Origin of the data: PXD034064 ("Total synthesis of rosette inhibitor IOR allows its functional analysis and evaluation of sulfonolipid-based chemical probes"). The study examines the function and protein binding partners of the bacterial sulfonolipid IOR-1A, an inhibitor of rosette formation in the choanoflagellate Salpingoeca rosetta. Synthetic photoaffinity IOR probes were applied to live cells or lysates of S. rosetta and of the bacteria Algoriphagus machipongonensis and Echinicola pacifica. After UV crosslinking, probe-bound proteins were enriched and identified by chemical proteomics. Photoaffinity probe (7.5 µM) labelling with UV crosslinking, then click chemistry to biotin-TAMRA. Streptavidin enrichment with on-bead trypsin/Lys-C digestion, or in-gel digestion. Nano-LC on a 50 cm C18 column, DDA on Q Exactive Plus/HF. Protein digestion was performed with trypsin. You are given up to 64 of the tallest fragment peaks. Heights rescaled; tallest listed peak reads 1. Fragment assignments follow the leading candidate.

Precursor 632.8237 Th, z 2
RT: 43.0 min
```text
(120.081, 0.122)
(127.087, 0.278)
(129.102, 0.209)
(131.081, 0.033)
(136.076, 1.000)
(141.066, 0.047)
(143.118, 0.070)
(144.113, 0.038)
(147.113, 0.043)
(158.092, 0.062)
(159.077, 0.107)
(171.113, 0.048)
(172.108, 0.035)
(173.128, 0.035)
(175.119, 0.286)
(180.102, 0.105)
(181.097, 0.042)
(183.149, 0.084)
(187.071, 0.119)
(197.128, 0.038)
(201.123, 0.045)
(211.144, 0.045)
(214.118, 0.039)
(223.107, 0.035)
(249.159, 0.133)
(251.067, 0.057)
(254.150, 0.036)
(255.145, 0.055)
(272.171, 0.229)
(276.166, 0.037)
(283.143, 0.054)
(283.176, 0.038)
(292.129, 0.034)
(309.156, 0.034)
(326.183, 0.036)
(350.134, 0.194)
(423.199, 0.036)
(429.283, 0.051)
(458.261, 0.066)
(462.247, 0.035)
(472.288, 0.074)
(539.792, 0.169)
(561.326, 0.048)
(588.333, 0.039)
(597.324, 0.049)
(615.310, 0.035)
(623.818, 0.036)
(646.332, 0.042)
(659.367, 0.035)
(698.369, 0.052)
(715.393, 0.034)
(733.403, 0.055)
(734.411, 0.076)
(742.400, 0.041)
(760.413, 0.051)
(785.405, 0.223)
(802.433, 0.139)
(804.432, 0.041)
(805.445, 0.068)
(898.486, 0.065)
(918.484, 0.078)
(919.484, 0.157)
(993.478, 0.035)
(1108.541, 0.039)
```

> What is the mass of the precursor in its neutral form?
1263.633 Da, found by subtracting 1.00728 from the m/z and multiplying the difference by 2.

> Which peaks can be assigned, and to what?
136.076 = imm. Y; 158.092 = y1-17; 159.077 = a2; 173.128 = internal IS-28; 175.119 = y1; 187.071 = b2; 201.123 = internal IS; 255.145 = y2-17; 272.171 = y2; 350.134 = b3; 458.261 = y7(2+); 539.792 = y8(2+); 597.324 = y4-17; 623.818 = p-18(2+); 698.369 = y5-17; 715.393 = y5; 785.405 = y6-17; 802.433 = y6; 898.486 = y7-17; 993.478 = b8

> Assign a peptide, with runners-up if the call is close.
* GEYISTWRPR 99%

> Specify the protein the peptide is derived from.
AGC/AKT protein kinase (PTSG_08832, F2UKU4, Salpingoeca rosetta), residues 13 to 22.

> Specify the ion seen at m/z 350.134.
m/z 350.134 is due to b3, that is, the first 3 residues (GEY), charge 1+.